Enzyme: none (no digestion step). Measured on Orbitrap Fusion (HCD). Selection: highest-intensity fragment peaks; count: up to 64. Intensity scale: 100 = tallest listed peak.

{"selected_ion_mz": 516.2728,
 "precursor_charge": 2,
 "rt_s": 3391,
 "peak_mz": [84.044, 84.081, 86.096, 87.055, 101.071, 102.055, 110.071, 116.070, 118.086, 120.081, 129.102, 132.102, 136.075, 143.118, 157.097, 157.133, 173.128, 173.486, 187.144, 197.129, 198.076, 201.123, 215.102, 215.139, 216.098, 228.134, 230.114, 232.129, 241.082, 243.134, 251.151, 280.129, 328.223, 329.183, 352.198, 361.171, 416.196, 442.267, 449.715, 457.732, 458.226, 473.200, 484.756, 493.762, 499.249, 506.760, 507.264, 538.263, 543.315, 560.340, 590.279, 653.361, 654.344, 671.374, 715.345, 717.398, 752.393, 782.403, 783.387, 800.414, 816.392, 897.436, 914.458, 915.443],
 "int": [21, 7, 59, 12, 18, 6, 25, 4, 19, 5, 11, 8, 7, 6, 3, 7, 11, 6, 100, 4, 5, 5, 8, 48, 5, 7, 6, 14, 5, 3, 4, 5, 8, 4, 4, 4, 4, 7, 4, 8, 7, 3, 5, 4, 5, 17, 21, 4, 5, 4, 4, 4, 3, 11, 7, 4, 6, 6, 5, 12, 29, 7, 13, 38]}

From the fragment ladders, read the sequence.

At charge 2+, a precursor m/z of 516.2728 gives a neutral mass of 1030.531 Da.

y-ion ladder, read starting at the C-terminus, from H2O plus a proton (19.018):
y1 118.086: +99.068 = V
y2 232.129: +114.043 = N
y3 361.171: +129.042 = E
y5 590.279: +229.108 = a gap that fits Q + T (order open)
Gap between the last y ion and the whole peptide (MH+): 441.26 = a gap, not read here

b series (read from the N-terminus; start 1.007, a proton):
b2 215.139: +214.132 = a gap that fits L/I + T (order open)
b3 328.223: +113.084 = L/I
b4 442.267: +114.044 = N
b5 543.315: +101.048 = T
b6 671.374: +128.059 = Q
b7 800.414: +129.040 = E
b8 914.458: +114.044 = N
MH+ - H2O - last b ion: 99.07 = V

Reading, N- to C-terminus: [gap 214.132]LNTQENV (unresolved stretches are given as masses). Each L may be isoleucine.

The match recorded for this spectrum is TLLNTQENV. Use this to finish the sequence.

214.132: TL, 214.132 by calculation
Calculated mass 1030.529 Da; observed 1030.531 Da.

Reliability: 98%
Annotated peaks: 84.044 imm E-H2O | 86.096 imm L/I | 87.055 imm N | 101.071 imm Q | 102.055 imm E | 118.086 y1 | 187.144 a2 | 197.129 b2-H2O | 215.102 y2-NH3 | 215.139 b2 | 216.098 internal-NT | 228.134 internal-LN | 230.114 internal-TQ | 232.129 y2 | 328.223 b3 | 329.183 internal-LNT | 361.171 y3 | 442.267 b4 | 473.200 internal-NTQE | 507.264 parent-H2O++ | 543.315 b5 | 590.279 y5 | 653.361 b6-H2O | 654.344 b6-NH3 | 671.374 b6 | 782.403 b7-H2O | 783.387 b7-NH3 | 800.414 b7 | 897.436 b8-NH3 | 914.458 b8
Probably co-isolated: TLTGELHM[+15.9949]I (2+, m/z 515.77): 132.102 y1 | 416.196 y3 | 715.345 y6 | 752.393 b7 | 816.392 y7